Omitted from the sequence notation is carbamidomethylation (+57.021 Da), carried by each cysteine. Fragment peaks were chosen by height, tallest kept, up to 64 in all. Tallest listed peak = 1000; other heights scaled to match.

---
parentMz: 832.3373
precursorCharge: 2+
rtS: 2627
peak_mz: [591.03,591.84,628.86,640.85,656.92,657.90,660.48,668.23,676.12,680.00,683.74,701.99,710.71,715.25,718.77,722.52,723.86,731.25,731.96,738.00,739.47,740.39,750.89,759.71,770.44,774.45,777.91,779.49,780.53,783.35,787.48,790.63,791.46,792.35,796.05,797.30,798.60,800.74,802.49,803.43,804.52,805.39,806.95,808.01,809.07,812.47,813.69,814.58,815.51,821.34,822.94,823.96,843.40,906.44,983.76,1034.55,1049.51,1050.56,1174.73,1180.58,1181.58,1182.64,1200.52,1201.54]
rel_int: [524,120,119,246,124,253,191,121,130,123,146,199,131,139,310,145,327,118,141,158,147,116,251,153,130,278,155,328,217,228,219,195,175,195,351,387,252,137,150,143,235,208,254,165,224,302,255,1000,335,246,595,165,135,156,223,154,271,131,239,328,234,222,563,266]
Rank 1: CMGDPDADADNDVLR
Probability: 90%
Alternative assignments: none found
PTMs: only the fixed ones
Elemental formula: C64H102N20O28S2
Calculated mass: 1662.6614 Da
Intensity explained: 12%
Cleavages seen: 4 of 14
Order taken from the database: C1-D4, P5-D6, A7-D8, D10-R15
Matched peaks:
y(6): 731.25
y(7): 802.49
y(11): 1200.52
b(6): 676.12
p-H2O(2+): 822.94
y(11) isotope: 1201.54

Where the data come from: Only two runs are present: one labelled as a control and one labelled 'PDSSalt', probably a salt treatment or a different sample type. Peptides were generated by digestion with trypsin. The data were collected using CID fragmentation. Fragment m/z values are accurate only to about 0.5.